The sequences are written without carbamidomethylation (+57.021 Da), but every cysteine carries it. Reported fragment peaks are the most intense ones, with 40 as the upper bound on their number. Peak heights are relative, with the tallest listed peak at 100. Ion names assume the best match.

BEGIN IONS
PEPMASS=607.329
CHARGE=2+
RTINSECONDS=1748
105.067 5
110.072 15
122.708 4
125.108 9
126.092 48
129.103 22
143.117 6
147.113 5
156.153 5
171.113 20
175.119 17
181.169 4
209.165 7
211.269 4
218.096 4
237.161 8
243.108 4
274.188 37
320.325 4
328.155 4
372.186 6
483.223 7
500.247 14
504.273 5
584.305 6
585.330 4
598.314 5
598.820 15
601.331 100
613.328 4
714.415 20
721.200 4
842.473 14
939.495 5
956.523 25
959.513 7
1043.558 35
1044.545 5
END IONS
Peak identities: 175.119 -> y1 +R; 274.188 -> y2 +V; 504.273 -> y4 +TE; 601.331 -> y5 +P; 714.415 -> y6 +I; 842.473 -> y7 +Q; 956.523 -> y8 +N; 1043.558 -> y9 +S; 171.113 -> b1 +[Acetyl]-K; 372.186 -> b3 +SN; 500.247 -> b4 +Q; 613.328 -> b5 +I; 584.305 -> y5-NH3; 939.495 -> y8-NH3; 483.223 -> b4-NH3; 143.117 -> a1; 598.820 -> prec-NH3^2; 243.108 -> int(NQ)
Leading candidate: [Acetyl]-KSNQIPTEVR
Chance of being right: 90%
Alternatives: n/a
Mods: acetylation on the N-terminus | Backbone bonds with an ion: 8 of 9

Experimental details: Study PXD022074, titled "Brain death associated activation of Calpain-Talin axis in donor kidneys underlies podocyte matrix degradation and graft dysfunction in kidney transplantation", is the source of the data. The sample is from Homo sapiens. The sample: run type: fraction series; material: kidney cortex biopsy, pooled; fraction: gel slice 22. Protease used: trypsin. The experiment used Q Exactive HF as its mass spectrometer.